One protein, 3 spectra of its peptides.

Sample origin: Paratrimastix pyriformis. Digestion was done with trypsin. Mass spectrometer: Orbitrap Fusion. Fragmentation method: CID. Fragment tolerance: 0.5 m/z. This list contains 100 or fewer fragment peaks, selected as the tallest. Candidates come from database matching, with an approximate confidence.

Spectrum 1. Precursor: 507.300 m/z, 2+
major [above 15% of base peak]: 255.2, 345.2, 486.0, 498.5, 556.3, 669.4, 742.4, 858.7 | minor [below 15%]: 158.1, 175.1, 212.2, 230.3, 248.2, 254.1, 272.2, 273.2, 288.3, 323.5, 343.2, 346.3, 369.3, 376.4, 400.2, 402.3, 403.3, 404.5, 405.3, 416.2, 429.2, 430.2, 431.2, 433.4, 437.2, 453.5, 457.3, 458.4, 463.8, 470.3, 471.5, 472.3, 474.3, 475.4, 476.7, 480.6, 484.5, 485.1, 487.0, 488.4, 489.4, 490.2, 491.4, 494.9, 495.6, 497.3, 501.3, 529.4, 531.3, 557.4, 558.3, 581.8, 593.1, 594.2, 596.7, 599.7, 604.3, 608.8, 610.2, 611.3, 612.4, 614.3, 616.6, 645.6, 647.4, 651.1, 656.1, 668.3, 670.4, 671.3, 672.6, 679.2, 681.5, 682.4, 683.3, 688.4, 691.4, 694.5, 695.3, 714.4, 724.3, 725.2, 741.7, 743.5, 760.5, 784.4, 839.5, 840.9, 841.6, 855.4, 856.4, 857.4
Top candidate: [+229.1629]-DIVGGAPR
Conf.: 99%
Labelled peaks:
- 158.1: y1-NH3
- 175.1: y1
- 255.2: y2-NH3
- 272.2: y2
- 345.2: b1
- 400.2: y4
- 430.2: a2
- 457.3: y5
- 458.4: b2
- 498.5: p-H2O^2
- 556.3: y6
- 557.4: b3
- 558.3: b3 13C
- 614.3: b4
- 669.4: y7
- 670.4: y7 13C
- 671.3: b5
- 742.4: b6
- 743.5: b6 13C
- 839.5: b7

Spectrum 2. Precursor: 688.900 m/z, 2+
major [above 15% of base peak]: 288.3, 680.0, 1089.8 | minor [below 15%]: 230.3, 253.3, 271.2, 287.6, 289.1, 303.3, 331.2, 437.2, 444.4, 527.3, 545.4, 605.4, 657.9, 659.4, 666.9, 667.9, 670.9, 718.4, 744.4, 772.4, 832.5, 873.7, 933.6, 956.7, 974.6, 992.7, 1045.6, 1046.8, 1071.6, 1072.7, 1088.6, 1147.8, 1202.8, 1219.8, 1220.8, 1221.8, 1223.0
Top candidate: [+229.1629]-TITNLTTDLR
Conf.: 99%
Labelled peaks:
- 271.2: y2-NH3
- 288.3: y2
- 303.3: a1
- 331.2: b1
- 444.4: b2
- 545.4: b3
- 605.4: y5
- 659.4: b4
- 680.0: p-H2O^2
- 772.4: b5
- 832.5: y7
- 873.7: b6
- 933.6: y8
- 974.6: b7
- 1046.8: y9
- 1071.6: b8-H2O
- 1089.8: b8
- 1202.8: b9

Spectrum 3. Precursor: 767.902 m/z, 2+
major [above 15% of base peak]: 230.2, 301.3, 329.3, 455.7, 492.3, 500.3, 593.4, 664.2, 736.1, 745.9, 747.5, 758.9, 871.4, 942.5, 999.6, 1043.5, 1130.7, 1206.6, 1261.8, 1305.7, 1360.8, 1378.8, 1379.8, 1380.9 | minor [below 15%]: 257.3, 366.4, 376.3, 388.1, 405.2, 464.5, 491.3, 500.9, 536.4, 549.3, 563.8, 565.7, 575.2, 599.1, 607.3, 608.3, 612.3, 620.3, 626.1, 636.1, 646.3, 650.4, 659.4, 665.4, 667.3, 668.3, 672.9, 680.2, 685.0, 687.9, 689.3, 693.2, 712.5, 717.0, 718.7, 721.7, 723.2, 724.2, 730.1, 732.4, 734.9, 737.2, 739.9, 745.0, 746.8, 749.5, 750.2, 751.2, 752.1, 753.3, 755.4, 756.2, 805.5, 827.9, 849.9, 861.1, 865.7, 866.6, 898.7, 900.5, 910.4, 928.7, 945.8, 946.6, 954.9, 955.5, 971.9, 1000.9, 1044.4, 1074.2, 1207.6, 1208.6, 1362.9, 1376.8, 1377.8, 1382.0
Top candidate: [+229.1629]-VYTATYAMMVR
Conf.: 99%
Labelled peaks:
- 257.3: y2-NH3
- 301.3: a1
- 329.3: b1
- 405.2: y3
- 464.5: a2
- 492.3: b2
- 536.4: y4
- 575.2: b3-H2O
- 593.4: b3
- 607.3: y5
- 608.3: y5 13C
- 646.3: b4-H2O
- 664.2: b4
- 665.4: b4 13C
- 747.5: b5-H2O
- 758.9: p-H2O^2
- 871.4: y7
- 910.4: b6-H2O
- 928.7: b6
- 942.5: y8
- 999.6: b7
- 1043.5: y9
- 1044.4: y9 13C
- 1130.7: b8
- 1206.6: y10
- 1207.6: y10 13C
- 1261.8: b9
- 1360.8: b10

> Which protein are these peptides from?
26S proteasome non-ATPase regulatory subunit 6 (PAPYR_412, A0ABQ8UVM7).

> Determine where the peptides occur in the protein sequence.
TITNLTTDLR (65-74), DIVGGAPR (135-142), VYTATYAMMVR (320-330).

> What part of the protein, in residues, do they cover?
Residues covered: 29; residues in the protein: 525; coverage: 6%.